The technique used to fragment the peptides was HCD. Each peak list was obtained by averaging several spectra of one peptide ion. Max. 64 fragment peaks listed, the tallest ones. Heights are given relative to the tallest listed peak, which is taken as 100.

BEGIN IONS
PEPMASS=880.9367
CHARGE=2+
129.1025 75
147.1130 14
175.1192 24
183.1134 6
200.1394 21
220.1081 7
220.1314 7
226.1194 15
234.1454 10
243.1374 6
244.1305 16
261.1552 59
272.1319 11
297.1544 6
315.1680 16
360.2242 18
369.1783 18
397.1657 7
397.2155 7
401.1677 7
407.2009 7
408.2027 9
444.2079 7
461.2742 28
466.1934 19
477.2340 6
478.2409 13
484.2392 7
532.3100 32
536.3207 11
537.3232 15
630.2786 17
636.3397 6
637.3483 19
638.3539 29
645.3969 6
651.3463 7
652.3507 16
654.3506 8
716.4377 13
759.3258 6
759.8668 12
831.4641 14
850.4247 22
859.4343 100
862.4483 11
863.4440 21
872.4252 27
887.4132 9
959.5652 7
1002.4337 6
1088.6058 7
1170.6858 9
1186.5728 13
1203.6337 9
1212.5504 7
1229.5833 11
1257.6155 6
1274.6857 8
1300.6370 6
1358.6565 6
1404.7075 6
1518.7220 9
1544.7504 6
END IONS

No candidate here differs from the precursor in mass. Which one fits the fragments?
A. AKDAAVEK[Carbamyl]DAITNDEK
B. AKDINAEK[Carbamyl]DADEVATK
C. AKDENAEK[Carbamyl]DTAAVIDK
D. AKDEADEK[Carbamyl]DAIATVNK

D = AKDEADEK[Carbamyl]DAIATVNK. In terms of matched b and y ions, the counts are 3 for A, 3 for B, 5 for C and 15 for D.

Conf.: high, 90%
Not ruled out: AK[Carbamyl]DEADEKDAIATVNK [very low, 5%]
Ion assignments under the best match: 129.1025 [y1-H2O]; 147.1130 [y1]; 183.1134 [b2-NH3]; 200.1394 [b2]; 244.1305 [y2-NH3]; 261.1552 [y2]; 297.1544 [b3-H2O]; 315.1680 [b3]; 360.2242 [y3]; 444.2079 [b4]; 461.2742 [y4]; 532.3100 [y5]; 630.2786 [b6]; 645.3969 [y6]; 716.4377 [y7]; 759.3258 [b7]; 831.4641 [y8]; 872.4252 [parent-NH3^2+]; 1212.5504 [b11-NH3]; 1229.5833 [b11]; 1300.6370 [b12]; 1544.7504 [y14-NH3]